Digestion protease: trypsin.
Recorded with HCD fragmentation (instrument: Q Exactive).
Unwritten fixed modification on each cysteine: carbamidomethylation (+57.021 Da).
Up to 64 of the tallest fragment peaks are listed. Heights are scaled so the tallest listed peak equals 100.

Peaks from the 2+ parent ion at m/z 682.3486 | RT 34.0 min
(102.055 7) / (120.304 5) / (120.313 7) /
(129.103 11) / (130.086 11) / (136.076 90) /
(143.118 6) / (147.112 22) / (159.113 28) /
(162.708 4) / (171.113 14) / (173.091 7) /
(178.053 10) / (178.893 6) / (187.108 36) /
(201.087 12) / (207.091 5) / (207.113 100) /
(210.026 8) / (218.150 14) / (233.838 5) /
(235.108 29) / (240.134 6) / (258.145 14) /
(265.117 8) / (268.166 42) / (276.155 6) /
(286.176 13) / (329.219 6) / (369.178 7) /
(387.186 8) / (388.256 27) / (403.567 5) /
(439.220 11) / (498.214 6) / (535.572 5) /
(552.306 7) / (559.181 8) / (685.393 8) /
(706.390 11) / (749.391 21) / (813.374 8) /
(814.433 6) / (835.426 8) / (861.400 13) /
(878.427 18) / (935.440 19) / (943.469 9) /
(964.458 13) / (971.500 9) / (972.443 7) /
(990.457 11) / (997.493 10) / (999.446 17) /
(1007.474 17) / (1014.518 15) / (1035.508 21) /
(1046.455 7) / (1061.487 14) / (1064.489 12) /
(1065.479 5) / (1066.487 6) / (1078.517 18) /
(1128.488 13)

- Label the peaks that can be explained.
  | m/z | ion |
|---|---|
| 147.112 | y1 |
| 218.150 | y2 |
| 388.256 | y4 |
| 749.391 | y7 |
| 878.427 | y8 |
| 1007.474 | y9 |
| 1078.517 | y10 |
| 187.108 | b2 |
| 286.176 | b3 |
| 129.103 | y1-H2O |
| 130.086 | y1-NH3 |
| 685.393 | y7-CH4SO |
| 861.400 | y8-NH3 |
| 990.457 | y9-NH3 |
| 1014.518 | y10-CH4SO |
| 1061.487 | y10-NH3 |
| 268.166 | b3-H2O |
| 159.113 | a2 |
| 240.134 | internal-SVA-H2O |
| 258.145 | internal-SVA |
| 387.186 | internal-SVAE |
| 102.055 | imm. E |

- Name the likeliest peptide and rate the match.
  VSVAEEGM[+15.9949]R[+0.9840]GLAK, probability 90%

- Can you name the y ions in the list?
  y1, y2, y4, y7, y8, y9 and y10.